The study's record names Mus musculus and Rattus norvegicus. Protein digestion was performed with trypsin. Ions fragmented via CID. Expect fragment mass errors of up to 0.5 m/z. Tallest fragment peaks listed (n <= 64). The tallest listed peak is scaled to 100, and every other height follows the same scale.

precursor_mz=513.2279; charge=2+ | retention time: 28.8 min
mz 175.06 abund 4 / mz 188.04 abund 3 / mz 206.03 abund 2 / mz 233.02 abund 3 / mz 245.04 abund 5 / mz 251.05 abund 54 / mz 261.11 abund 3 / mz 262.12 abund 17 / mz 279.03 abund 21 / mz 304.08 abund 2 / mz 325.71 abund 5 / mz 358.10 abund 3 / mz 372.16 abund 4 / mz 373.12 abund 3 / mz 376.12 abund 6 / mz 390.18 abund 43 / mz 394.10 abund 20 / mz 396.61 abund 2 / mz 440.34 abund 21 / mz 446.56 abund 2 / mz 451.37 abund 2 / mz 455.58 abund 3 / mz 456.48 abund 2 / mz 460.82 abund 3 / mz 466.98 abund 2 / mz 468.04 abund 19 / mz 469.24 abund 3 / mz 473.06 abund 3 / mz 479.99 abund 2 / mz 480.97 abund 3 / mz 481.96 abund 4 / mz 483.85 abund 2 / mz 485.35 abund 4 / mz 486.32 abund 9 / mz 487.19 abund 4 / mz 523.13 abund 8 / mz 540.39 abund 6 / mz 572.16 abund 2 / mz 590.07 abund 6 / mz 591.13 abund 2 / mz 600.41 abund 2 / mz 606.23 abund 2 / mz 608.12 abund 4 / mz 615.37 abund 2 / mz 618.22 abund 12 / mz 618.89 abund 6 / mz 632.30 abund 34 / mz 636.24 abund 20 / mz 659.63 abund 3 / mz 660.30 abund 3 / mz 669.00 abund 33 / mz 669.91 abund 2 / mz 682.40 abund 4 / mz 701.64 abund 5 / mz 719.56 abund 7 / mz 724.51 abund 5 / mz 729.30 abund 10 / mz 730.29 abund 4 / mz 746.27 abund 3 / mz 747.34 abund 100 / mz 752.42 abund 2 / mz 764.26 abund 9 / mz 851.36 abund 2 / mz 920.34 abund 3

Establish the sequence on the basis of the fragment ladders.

The precursor's neutral mass is 1024.441 Da, given m/z 513.2279 and charge 2+.

Series: y; read from: C-terminus; start: water plus a proton (19.018):
y1 175.06: +156.04 = R
y2 262.12: +87.06 = S
y3 390.18: +128.06 = K/Q
y5 632.30: +242.12 = a gap, perhaps E + L/I, or K/Q + N
y6 747.34: +115.04 = D
Last y ion to MH+: 278.11 = a gap, perhaps D + Y, or F + M, or M + M(+15.99)

Start at 1.007 (a proton) and follow the b series from the N-terminus:
b2 279.03: +278.02 = a gap, perhaps D + Y, or F + M, or M + M(+15.99)
b3 394.10: +115.07 = D
b4 523.13: +129.03 = E
b5 636.24: +113.11 = L/I
b6 764.26: +128.02 = K/Q
b7 851.36: +87.10 = S
End of the b ladder to MH+ - H2O: 156.08 = R

Result: {278.02}DEL(K/Q)SR, incomplete where a mass is shown. L is written for L/I.

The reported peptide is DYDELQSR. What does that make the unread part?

278.02 Da is DY, whose residues add up to 278.090.
Peptide mass: 1024.446 Da (calculated).

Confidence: confident
Annotation: [(175.06, "y1"), (251.05, "a2"), (261.11, "b2-H2O"), (262.12, "y2"), (279.03, "b2"), (372.16, "y3-H2O"), (376.12, "b3-H2O"), (390.18, "y3"), (394.10, "b3"), (485.35, "y4-H2O"), (486.32, "y4-NH3"), (487.19, "y4-NH3 isotope"), (523.13, "b4"), (618.22, "b5-H2O"), (632.30, "y5"), (636.24, "b5"), (729.30, "y6-H2O"), (746.27, "b6-H2O"), (747.34, "y6"), (764.26, "b6"), (851.36, "b7")]